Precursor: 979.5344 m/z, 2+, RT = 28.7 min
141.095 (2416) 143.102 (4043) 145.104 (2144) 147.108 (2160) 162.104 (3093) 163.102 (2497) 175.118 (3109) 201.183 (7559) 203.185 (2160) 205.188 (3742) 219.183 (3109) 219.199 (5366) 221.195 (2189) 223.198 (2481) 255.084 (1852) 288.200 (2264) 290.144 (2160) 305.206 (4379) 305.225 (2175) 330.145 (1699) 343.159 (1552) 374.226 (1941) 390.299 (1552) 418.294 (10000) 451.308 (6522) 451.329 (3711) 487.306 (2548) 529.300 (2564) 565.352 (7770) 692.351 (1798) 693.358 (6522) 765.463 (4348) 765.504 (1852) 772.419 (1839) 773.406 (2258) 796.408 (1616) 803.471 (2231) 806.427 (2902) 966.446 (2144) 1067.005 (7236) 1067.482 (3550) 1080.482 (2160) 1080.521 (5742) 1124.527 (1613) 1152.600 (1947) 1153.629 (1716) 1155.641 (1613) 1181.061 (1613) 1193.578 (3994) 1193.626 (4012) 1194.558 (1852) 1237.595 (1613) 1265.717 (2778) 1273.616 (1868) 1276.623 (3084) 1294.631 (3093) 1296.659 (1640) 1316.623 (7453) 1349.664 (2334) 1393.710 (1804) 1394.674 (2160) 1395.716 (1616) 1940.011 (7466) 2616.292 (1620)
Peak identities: 451.308 [y1] | 565.352 [y2] | 765.463 [y4] | 1265.717 [y8] | 418.294 [b1] | 693.358 [b3] | 806.427 [b4] | 966.446 [b5] | 1080.521 [b6] | 1193.578 [b7] | 1294.631 [b8] | 1393.710 [b9] | 1276.623 [b8-H2O] | 390.299 [a1]
Rank 1: (itraq8)-LC(cam)DLC(cam)NITVNK(itraq8)
Probability: 0.99
PTMs: an iTRAQ 8-plex tag on the N-terminus, carbamidomethylation on C2, carbamidomethylation on C5 and an iTRAQ 8-plex tag on K11
Molecular formula: C69[13C]14H144N22[15N]2O25S2
Calculated monoisotopic mass: 1957.0586 Da
Intensity explained: 31%
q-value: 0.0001
Measured neutral mass: 1957.054 Da
Residues whose order the peaks leave open: C2-D3

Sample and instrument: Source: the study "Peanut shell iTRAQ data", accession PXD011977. Sample source (organism): Arachis hypogaea. Recorded for this sample: run type: fraction series; material: shell; extract: high-pH reversed-phase peptide fraction; itraq channels: mixed treatment conditions. Digestion protease: trypsin. For these measurements the instrument was TripleTOF 5600.